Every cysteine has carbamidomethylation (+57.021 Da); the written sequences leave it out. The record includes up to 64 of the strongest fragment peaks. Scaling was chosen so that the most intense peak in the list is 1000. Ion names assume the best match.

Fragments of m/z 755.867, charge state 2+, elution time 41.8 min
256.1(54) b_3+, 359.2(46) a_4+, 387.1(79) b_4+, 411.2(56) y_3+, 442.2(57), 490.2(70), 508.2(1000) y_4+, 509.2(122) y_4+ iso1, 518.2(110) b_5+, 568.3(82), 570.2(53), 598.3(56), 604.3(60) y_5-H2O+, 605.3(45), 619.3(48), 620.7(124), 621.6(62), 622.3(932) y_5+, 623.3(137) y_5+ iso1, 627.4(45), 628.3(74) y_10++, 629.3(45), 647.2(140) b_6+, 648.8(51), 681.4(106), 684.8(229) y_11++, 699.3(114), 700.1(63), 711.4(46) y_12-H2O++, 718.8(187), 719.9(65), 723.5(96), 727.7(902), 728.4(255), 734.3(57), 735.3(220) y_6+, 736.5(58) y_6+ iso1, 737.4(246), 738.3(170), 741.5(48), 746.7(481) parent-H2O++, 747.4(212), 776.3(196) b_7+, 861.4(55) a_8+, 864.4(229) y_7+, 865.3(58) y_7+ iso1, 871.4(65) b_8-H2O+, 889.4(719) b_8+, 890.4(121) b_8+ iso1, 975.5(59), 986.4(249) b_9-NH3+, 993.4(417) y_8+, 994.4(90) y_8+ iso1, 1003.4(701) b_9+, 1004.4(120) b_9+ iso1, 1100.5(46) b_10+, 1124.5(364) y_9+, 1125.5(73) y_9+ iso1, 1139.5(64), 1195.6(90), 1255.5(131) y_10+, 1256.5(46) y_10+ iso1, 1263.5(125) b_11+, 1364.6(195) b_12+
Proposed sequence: AALMMEELNPYTK (confidence 99%)
Chemical formula: C66H107N15O21S2; Calculated mass: 1509.7207 Da; Intensity explained: 69%; Bond coverage: 11 of 12; Observed mass: 1509.719 Da

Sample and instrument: These are CID spectra acquired on Orbitrap Fusion ETD. Fragments were measured at unit resolution, so match them within 0.5 m/z. No biological sample was used; the peptides were synthesised.